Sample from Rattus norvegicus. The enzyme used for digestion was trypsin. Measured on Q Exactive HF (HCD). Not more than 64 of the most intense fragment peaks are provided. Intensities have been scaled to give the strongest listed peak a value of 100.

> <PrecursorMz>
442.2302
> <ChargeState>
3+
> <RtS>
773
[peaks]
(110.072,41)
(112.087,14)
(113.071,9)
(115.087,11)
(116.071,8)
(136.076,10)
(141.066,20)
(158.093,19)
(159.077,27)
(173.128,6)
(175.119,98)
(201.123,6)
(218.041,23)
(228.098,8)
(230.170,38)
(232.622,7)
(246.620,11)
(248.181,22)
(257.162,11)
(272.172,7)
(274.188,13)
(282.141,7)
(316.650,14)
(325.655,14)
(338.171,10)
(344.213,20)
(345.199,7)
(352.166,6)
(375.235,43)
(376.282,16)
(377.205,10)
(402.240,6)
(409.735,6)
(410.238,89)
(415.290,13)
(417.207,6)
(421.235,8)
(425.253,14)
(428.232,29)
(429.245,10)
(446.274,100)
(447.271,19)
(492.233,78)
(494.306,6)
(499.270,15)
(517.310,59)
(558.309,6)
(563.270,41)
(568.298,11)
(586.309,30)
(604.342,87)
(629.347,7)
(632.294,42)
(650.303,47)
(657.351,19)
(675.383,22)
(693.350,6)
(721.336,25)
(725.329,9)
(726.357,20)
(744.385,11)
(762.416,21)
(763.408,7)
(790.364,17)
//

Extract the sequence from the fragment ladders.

Precursor: m/z 442.2302; charge: 3+; neutral mass: 1323.669 Da.

Series: y; read from: C-terminus; start: water plus a proton (19.018):
y1 175.119: +156.101 = R
y2 274.188: +99.069 = V
y3 375.235: +101.047 = T
y4 446.274: +71.039 = A
y5 517.310: +71.036 = A
y6 604.342: +87.032 = S
y7 675.383: +71.041 = A
y8 762.416: +87.033 = S
Delta (MH+ - last y): 562.26 = a gap, perhaps M(+15.99) + W, after taking off the terminal +229.16

Starting from a proton (1.007), the b series reads from the N-terminus:
b1 377.205: +376.198 = M(+15.99) with the terminal +229.16
b2 492.233: +115.028 = D
b3 563.270: +71.037 = A
b4 650.303: +87.033 = S
b5 721.336: +71.033 = A

Matched peptide: [TMT6plex]-M[Oxidation]DASASAATVR. Calculated mass: 1323.666 Da.

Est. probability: 99%
Fragment ions:
m/z 112.087: imm(R-NH3)
m/z 141.066: int AS-H2O
m/z 158.093: y1-NH3+
m/z 159.077: int AS
m/z 173.128: int TV-CO
m/z 175.119: y1+
m/z 201.123: int TV
m/z 230.170: intact tag
m/z 257.162: y2-NH3+
m/z 274.188: y2+
m/z 375.235: y3+
m/z 377.205: b1+
m/z 428.232: b2-CH4SO+
m/z 429.245: y4-NH3+
m/z 446.274: y4+
m/z 492.233: b2+
m/z 499.270: b3-CH4SO+
m/z 517.310: y5+
m/z 563.270: b3+
m/z 586.309: b4-CH4SO+
m/z 604.342: y6+
m/z 632.294: b4-H2O+
m/z 650.303: b4+
m/z 675.383: y7+
m/z 721.336: b5+
m/z 762.416: y8+
m/z 790.364: b6-H2O+